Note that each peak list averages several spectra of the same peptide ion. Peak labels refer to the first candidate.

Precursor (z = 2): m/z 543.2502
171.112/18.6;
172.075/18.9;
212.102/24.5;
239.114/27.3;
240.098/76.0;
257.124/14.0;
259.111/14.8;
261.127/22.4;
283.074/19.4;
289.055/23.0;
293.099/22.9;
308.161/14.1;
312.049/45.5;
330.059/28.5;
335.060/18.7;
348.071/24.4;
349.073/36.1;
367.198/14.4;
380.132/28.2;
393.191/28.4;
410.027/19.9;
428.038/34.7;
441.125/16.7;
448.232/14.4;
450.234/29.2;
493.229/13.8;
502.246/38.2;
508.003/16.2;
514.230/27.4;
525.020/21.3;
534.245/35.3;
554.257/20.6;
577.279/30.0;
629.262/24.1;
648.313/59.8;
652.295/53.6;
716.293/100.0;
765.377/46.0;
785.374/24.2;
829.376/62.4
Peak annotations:
367.198  y3
514.230  y4
629.262  y5
716.293  y6
829.376  y7
257.124  b2
450.234  y4-CH4SO
652.295  y6-CH4SO
765.377  y7-CH4SO
239.114  b2-H2O
240.098  b2-NH3
554.257  b5-H2O
534.245  precursor-H2O²⁺
Proposed peptide: QQLSDM(+15.99)GYK
Probability: 0.99
Chemical formula: C45H72N12O17S | Protein: Isocitrate lyase (aceA, P0A9G6)

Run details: The sample analysed here came from Escherichia coli. The spectra were recorded with HCD fragmentation.